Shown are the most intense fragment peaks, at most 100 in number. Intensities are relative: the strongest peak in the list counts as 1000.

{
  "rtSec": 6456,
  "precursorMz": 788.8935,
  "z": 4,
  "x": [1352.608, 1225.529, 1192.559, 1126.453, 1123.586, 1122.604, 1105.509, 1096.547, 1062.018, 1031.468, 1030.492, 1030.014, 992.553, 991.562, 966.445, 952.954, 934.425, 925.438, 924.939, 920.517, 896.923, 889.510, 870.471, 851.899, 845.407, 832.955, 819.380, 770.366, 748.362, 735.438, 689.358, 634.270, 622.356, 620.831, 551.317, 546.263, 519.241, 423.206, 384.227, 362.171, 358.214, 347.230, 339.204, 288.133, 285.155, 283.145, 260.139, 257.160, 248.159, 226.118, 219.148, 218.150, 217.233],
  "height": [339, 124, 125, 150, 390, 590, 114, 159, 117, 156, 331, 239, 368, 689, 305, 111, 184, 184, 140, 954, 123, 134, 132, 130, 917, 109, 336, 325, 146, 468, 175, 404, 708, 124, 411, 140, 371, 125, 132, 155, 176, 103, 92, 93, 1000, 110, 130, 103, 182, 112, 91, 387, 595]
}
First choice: FKQVNAYATAPLFYSVGDTLFGKN[Deamidated]GEDAK - 90%
Chemical formula: C145H214N34O45 | Monoisotopic mass: 3151.5502 Da | Precursor error: -1.7 ppm | Backbone bonds with an ion: 8 of 28 | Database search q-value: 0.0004 | Taxon: Streptococcus mutans | Observed mass: 3151.545 Da | Order not fixed by the main ion series: F1-A10, P11-L12, F13-V16, G17-L20, G22-K23, G25-D27, A28-K29
Ions assigned: 218.150 = y2, 519.241 = y5, 634.270 = y6, 819.380 = y8, 924.939 = y17++, 925.438 = y17++ isotope, 966.445 = y9, 1030.014 = y19++, 1352.608 = y13

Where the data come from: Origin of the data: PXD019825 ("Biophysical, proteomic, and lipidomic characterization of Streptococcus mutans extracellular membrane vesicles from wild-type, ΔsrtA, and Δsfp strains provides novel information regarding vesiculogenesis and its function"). In terms of species, the sample is from Streptococcus mutans serotype C. Sample conditions: material: cytoplasmic membrane; medium: Terleckyj defined medium; genotype: sfp deletion. The protease used was trypsin. Analysis was carried out on Q Exactive HF.